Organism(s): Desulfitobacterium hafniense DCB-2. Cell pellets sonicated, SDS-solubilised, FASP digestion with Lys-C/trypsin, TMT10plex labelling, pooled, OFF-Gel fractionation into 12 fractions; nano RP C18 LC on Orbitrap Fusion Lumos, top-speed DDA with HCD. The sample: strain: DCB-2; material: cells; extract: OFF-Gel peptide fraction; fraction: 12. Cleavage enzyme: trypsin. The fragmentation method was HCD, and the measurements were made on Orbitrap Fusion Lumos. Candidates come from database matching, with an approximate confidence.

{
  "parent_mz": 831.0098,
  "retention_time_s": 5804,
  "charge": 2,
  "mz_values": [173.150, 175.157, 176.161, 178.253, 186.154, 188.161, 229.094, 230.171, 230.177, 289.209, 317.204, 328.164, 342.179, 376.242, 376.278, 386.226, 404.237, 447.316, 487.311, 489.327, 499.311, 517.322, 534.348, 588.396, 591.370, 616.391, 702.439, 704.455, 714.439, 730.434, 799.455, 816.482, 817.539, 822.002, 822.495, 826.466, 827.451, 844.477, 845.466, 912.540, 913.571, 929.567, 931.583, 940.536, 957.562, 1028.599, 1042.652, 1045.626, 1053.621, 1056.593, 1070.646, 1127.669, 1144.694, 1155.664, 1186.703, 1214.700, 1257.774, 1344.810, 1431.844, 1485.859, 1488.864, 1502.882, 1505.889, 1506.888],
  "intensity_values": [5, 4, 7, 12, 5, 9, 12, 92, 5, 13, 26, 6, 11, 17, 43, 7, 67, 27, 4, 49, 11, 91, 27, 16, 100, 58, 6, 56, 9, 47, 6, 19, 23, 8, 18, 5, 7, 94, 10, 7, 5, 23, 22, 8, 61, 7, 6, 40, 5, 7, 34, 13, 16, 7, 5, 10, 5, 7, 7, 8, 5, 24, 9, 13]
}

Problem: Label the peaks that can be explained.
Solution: y1 (376.278); y2 (447.316); y3 (534.348); y4 (591.370); y5 (704.455); y6 (817.539); y7 (931.583); y8 (1045.626); y9 (1144.694); y10 (1257.774); y11 (1344.810); b1 (317.204); b2 (404.237); b3 (517.322); b4 (616.391); b5 (730.434); b6 (844.477); b7 (957.562); b8 (1070.646); b9 (1127.669); b10 (1214.700); y7-H2O (913.571); y8-NH3 (1028.599); b2-H2O (386.226); b3-H2O (499.311); b6-H2O (826.466); b6-NH3 (827.451); b7-NH3 (940.536); b8-NH3 (1053.621); a1 (289.209); a2 (376.242); a3 (489.327); a4 (588.396); a5 (702.439); a6 (816.482); a7 (929.567); a8 (1042.652); a10 (1186.703); parent-H2O²⁺ (822.002); parent-NH3²⁺ (822.495); int NN (229.094); int VNN (328.164); int NNL (342.179); tag ion (230.171)

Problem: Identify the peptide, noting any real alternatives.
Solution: {"(tmt)-SSLVNNLIGSAK(tmt)": "very high, 99%"}

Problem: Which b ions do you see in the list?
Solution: b1, b2, b3, b4, b5, b6, b7, b8, b9 and b10.

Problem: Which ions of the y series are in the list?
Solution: y1, y2, y3, y4, y5, y6, y7, y8, y9, y10 and y11.

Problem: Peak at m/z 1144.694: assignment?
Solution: The ion at m/z 1144.694 is y9, corresponding to the last 9 residues (VNNLIGSAK), charge 1+.